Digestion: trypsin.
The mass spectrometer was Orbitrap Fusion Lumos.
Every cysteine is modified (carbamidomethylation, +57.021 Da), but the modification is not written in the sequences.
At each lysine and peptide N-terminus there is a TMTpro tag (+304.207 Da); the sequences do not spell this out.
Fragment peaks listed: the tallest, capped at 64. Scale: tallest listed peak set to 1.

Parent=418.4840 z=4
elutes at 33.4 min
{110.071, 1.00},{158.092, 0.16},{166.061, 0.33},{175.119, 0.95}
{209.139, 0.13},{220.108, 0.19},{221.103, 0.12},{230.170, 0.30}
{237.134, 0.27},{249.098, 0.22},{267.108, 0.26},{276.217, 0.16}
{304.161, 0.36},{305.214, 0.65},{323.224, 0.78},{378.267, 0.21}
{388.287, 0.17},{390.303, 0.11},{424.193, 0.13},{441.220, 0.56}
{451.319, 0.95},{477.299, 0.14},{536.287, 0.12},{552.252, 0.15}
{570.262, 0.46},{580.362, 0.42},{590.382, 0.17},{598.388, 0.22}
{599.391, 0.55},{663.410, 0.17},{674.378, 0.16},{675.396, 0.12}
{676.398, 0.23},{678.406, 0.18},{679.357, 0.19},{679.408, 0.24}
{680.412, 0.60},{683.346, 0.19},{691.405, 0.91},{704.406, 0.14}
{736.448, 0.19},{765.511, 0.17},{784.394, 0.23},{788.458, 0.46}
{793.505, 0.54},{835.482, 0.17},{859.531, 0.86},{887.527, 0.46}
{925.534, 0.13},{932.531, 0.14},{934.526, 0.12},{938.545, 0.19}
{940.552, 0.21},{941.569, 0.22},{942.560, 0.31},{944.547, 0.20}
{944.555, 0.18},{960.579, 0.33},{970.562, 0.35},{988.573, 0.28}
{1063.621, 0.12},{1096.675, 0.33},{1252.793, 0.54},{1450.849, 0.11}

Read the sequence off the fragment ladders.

The precursor has m/z 418.4840 and charge 4+, which gives a neutral mass of 1669.907 Da.

The y series is read from the C-terminus and starts from water plus a proton (19.018):
y1 175.119: +156.101 = R
y2 304.161: +129.042 = E
y3 441.220: +137.059 = H
y4 570.262: +129.042 = E
y5 683.346: +113.084 = L/I
y6 784.394: +101.048 = T
Final y -> MH+: 886.52 = a stretch that the mass alone does not identify

From a start of one proton (1.007), the b ions read from the N-terminal end:
b(n) 691.405: +690.398 = a stretch that the mass alone does not identify
b(n) 788.458: +97.053 = P
b(n) 887.527: +99.069 = V
b(n) 988.573: +101.046 = T

Result: (690.398 Da)PVTLEHER, incomplete where a mass is shown. L is written for L/I.

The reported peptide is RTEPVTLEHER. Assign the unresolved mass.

Gap 690.398 -> (+304.21)-RTE (690.399)
Its calculated mass is 1669.907 Da, and the precursor gives 1669.907.

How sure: almost certain
Peaks accounted for: 110.071 immonium H, 158.092 y1-NH3, 175.119 y1, 304.161 y2, 305.214 cleaved tag, 424.193 y3-NH3, 441.220 y3, 552.252 y4-H2O, 570.262 y4, 663.410 a3, 674.378 b3-NH3, 683.346 y5, 691.405 b3, 784.394 y6, 788.458 b4, 859.531 a5, 887.527 b5, 960.579 a6, 970.562 b6-H2O, 988.573 b6